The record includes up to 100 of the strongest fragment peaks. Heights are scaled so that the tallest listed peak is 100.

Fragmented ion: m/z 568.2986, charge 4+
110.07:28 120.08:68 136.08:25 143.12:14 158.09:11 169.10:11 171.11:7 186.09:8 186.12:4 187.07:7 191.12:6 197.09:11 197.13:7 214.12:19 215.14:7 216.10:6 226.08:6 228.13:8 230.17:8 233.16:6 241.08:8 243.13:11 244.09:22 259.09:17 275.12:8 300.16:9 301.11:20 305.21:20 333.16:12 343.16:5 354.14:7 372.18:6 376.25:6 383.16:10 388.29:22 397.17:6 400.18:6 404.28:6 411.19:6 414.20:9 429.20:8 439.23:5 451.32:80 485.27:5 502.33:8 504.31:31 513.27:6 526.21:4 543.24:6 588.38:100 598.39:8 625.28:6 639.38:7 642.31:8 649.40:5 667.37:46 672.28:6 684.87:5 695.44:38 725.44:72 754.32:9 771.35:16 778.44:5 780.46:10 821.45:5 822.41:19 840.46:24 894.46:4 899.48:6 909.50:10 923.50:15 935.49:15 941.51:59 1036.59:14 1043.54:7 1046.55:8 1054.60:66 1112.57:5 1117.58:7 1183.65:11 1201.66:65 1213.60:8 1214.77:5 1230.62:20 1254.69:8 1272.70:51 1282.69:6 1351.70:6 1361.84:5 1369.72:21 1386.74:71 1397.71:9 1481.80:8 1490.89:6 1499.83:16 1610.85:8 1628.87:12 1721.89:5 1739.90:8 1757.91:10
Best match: VNEGLEEINAFLTDHHK(+304.21), probability 99%
Modifications: a TMTpro tag on K17; Monoisotopic mass: 2269.1664 Da; Intensity explained: 73%; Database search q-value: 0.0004; From protein: Phosphatidylinositol-specific phospholipase C, X domain containing 3 (Plcxd3, D4A1H2); Protein positions: 121-137
Interpreted peaks:
y2: 588.38
y1: 451.32
y3: 725.44
y9: 1386.74
Imm-F: 120.08
y6: 1054.60
y7: 1201.66
y5: 941.51
y8: 1272.70
Imm-H: 110.07
y4: 840.46
int NE: 244.09
y9-NH3: 1369.72
int NEG: 301.11
whole tag: 305.21
b2: 214.12
int EE: 259.09
y10: 1499.83
b7: 771.35
y5-H2O: 923.50
y6-H2O: 1036.59
int GL-CO: 143.12
y11: 1628.87
int NAF: 333.16
int LE: 243.13
y7-H2O: 1183.65
b2-NH3: 197.09
int NA-CO: 158.09
b4-NH3: 383.16
y12: 1757.91
int EGL: 300.16
int NEGL: 414.20
b7-NH3: 754.32
int EE-H2O: 241.08
y8-H2O: 1254.69
b6: 642.31
int EGLE: 429.20
int HH: 275.12
y11-H2O: 1610.85
int NA: 186.09
int IN: 228.13
y10-H2O: 1481.80
y12-H2O: 1739.90
int LT: 215.14
int LT-H2O: 197.13
int EG: 187.07
int TDH: 354.14
int GL: 171.11
b4: 400.18
int NE-H2O: 226.08
b6-NH3: 625.28
int NE-CO: 216.10
int LEE: 372.18
b5: 513.27
a5: 485.27
b3: 343.16
y9-H2O 2+: 684.87
a2: 186.12

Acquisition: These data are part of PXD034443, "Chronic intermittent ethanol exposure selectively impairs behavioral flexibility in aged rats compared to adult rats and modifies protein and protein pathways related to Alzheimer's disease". The sample originates from Rattus norvegicus. Sample conditions: material: hippocampus; time: young adult (8 weeks old at start); tmt mix: ethanol gavage and water gavage rats; fraction: 17. Digested with trypsin. Measurements were performed with Q Exactive HF as the instrument.